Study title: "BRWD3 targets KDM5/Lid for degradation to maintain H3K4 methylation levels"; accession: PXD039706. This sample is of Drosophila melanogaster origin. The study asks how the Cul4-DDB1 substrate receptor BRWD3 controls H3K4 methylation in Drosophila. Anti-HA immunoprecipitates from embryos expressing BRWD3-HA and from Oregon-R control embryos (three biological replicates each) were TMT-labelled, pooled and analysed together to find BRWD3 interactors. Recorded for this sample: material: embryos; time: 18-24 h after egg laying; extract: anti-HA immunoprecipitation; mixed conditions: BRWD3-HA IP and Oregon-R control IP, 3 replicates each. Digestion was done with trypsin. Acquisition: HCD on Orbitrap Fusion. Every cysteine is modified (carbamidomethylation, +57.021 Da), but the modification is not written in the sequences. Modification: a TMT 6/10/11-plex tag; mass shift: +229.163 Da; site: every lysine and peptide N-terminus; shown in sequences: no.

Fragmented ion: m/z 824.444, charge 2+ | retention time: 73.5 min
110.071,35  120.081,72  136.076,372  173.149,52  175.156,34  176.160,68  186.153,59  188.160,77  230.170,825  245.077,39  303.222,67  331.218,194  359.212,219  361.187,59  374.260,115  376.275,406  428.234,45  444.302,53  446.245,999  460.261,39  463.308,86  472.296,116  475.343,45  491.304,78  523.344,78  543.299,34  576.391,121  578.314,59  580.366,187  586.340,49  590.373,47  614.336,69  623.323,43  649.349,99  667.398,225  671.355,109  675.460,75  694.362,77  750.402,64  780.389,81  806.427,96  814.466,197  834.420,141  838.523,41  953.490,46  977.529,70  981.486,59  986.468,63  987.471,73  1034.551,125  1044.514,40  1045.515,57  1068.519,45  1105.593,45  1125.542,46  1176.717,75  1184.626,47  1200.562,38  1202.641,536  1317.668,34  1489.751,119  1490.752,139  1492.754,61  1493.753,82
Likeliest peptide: TDPAGYFSGFK, very strong, 99%
Modified residues: only the fixed ones; Theoretical neutral mass: 1646.8710 Da; Bond coverage: 10 of 10; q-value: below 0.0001; Taxon: Drosophila melanogaster; Order not fixed by the main ion series: none
Peak labels:
- immonium F, 120.081
- immonium Y, 136.076
- intact tag, 230.170
- a1, 303.222
- b1, 331.218
- y1, 376.275
- b2-H2O, 428.234
- b2, 446.245
- y2, 523.344
- b3, 543.299
- y3, 580.366
- a4, 586.340
- b4, 614.336
- y4, 667.398
- b5, 671.355
- a6, 806.427
- y5, 814.466
- b6, 834.420
- a7, 953.490
- y6, 977.529
- b7, 981.486
- y7, 1034.551
- b8, 1068.519
- y8, 1105.593
- b9, 1125.542
- y9-H2O, 1184.626
- y9, 1202.641
- y10, 1317.668